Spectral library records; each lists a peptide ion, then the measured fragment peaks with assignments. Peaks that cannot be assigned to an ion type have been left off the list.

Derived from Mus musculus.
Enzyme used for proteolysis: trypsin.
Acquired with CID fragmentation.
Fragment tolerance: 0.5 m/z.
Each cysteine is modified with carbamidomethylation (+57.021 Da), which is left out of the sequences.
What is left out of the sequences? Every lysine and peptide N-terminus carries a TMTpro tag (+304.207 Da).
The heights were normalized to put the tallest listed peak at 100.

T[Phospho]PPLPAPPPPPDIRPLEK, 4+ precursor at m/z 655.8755
- 451.3,13 y1
- 452.4,3 y1 isotope
- 554.3,100 y12^3
- 565.3,12 b2-H2O
- 566.4,3 b2-H2O isotope
- 580.5,2 y2
- 610.3,51 y14^3
- 666.4,15 b10-H2O^2
- 680.4,9 b3
- 793.4,19 b4
- 794.4,7 b4 isotope
- 830.8,24 y12^2
- 961.5,13 b6
- 962.5,6 b6 isotope
Match confidence: fairly high